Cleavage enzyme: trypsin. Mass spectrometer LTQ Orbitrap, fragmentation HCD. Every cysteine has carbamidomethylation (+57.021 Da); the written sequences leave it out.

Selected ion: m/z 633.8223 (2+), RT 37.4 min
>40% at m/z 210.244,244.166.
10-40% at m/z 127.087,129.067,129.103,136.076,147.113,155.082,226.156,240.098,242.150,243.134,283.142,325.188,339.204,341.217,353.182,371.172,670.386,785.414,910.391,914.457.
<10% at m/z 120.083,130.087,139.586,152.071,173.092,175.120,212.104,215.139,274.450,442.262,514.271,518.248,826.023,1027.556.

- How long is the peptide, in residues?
  Peptide length = 11 residues.

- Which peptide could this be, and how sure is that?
  (pyro)-QQIEDQQGLPK
Assignment confidence: 99%
Not ruled out: nothing close

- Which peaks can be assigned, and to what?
  y1 147.113
y2 244.166
y6 670.386
y7 785.414
y8 914.457
y9++ 514.271
b2 240.098
b3 353.182
b8 910.391
y1-H2O 129.103
y1-NH3 130.087
y2-H2O 226.156
a2 212.104
a3 325.188
int IE-CO 215.139
int QI 242.150
int IE 243.134